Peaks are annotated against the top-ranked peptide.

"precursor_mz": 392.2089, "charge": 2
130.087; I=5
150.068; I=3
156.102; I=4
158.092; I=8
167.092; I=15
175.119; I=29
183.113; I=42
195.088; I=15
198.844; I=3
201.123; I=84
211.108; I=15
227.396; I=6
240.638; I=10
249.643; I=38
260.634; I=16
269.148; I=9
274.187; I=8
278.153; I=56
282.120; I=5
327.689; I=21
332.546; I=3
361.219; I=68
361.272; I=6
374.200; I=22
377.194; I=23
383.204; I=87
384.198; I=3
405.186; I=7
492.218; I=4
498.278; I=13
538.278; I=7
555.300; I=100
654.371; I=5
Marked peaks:
y1: 175.119
y2: 274.187
y3: 361.219
y4: 498.278
y4++: 249.643
y5: 555.300
y5++: 278.153
y6: 654.371
y6++: 327.689
y1-NH3: 158.092
y4-H2O++: 240.638
y5-NH3: 538.278
y5-H2O++: 269.148
b2-H2O: 211.108
b4-H2O: 405.186
b5-H2O: 492.218
a2: 201.123
precursor-H2O++: 383.204
int GH-CO: 167.092
int GH: 195.088
int GHS: 282.120
Candidate: EVGHSVR
Posterior probability: 99%
Mods: none
Share of listed intensity explained: 82%
Backbone bonds with an ion: 6 of 6
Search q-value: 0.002
Specificity: one end was not made by the enzyme
Order taken from the database: none

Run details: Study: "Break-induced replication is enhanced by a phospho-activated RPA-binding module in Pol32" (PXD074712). The study's record names Escherichia coli and Saccharomyces cerevisiae. The sample: material: recombinant Trx-Pol32 RBM (aa 248-264) fusion protein expressed in E. coli; treatment: in vitro kinase reaction with TAP-tagged Cdc5. Protein digestion was performed with trypsin. The peptide ions were fragmented by HCD; the mass spectrometer was Orbitrap Exploris 480.